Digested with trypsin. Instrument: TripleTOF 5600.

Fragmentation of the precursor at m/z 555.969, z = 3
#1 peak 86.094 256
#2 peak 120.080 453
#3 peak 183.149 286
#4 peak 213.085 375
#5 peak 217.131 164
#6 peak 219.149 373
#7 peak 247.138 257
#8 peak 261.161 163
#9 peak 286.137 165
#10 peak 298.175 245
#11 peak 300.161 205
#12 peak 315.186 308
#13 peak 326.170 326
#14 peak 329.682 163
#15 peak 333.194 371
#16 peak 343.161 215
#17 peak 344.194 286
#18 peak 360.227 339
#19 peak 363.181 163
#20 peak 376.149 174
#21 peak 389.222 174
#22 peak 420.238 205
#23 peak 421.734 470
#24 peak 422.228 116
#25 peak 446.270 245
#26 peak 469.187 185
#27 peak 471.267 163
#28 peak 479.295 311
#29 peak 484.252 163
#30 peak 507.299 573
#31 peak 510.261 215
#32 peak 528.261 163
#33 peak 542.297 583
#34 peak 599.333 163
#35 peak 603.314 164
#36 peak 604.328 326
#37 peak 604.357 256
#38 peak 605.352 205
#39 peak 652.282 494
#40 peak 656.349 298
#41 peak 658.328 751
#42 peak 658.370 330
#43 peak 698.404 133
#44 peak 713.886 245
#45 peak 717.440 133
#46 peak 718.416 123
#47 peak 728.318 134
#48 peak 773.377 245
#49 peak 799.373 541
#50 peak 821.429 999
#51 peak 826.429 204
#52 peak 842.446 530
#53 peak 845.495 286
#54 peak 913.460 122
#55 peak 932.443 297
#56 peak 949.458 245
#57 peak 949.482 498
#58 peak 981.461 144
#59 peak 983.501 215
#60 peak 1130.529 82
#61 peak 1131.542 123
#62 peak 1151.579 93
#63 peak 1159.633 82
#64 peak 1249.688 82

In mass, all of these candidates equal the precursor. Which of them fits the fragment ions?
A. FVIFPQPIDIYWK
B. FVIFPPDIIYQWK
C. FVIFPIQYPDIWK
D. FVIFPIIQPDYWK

It is C, FVIFPIQYPDIWK. How many b and y ions match? 5 for A, 5 for B, 11 for C and 7 for D.

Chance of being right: 0.98
Peaks accounted for: 333.19 is y(2), 446.27 is y(3), 658.37 is y(5), 329.68 is y(5) 2+, 821.43 is y(6), 949.48 is y(7), 1159.63 is y(9), 360.23 is b(3), 507.30 is b(4), 604.36 is b(5), 717.44 is b(6), 845.50 is b(7), 932.44 is y(7)-NH3, 219.15 is a(2), 86.09 is Imm-L/I, 120.08 is Imm-F